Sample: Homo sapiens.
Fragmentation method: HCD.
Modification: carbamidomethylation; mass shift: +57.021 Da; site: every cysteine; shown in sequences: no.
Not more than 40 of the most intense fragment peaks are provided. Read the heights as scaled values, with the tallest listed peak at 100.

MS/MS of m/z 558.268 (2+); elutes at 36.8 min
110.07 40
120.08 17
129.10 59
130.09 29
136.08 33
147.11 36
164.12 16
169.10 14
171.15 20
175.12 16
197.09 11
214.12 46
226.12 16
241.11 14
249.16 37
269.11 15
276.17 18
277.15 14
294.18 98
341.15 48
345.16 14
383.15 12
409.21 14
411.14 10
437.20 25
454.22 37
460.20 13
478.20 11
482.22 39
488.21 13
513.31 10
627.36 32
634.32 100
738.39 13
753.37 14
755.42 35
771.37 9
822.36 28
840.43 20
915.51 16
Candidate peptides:
1. VNMHPQDFK, probability 0.99
Mods: none | Chemical formula: C49H74N14O14S | Theoretical neutral mass: 1114.5230 Da | Intensity explained: 69% | Bonds covered: 5 of 8 | Protein match: Dimethyladenosine transferase 2, mitochondrial (TFB2M, Q9H5Q4) | Position in protein: 363-371 | Observed mass: 1114.521 Da | Order not fixed by the main ion series: V1-N2, M3-H4, P5-Q6
Interpreted peaks:
147.11  y1+
294.18  y2+
409.21  y3+
634.32  y5+
214.12  b2+
482.22  b4+
822.36  b7+
129.10  y1-H2O+
130.09  y1-NH3+
276.17  y2-H2O+
277.15  y2-NH3+
753.37  y6-H2O+
197.09  b2-NH3+
454.22  a4+
226.12  internal PQ
241.11  internal MH-CO
269.11  internal MH
341.15  internal PQD
383.15  internal NMH
478.20  internal HPQD
488.21  internal PQDF
110.07  H immonium
120.08  F immonium